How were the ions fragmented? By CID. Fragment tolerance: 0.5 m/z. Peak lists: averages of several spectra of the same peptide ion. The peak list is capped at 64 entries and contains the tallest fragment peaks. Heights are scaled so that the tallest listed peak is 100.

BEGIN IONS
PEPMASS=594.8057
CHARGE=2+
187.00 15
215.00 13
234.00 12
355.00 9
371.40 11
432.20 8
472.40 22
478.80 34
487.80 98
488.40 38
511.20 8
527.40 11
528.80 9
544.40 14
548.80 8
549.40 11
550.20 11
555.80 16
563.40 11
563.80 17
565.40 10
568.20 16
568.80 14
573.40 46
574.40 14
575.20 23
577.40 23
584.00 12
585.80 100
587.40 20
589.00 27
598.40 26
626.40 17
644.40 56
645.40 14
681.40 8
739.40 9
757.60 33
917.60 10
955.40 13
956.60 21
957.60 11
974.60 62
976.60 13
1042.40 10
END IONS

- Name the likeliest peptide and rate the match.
    TLGC[+57.0215]LATTHSK [0.99]

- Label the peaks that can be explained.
  371.40 is y3, 472.40 is y4, 573.40 is y5, 644.40 is y6, 757.60 is y7, 917.60 is y8, 974.60 is y9, 487.80 is y9++, 544.40 is y10++, 432.20 is b4, 626.40 is y6-H2O, 956.60 is y9-H2O, 527.40 is b5-H2O, 598.40 is b6-H2O, 585.80 is precursor-H2O++, 574.40 is y5 13C, 645.40 is y6 13C, 957.60 is y9-H2O 13C

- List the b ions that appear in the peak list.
  b4.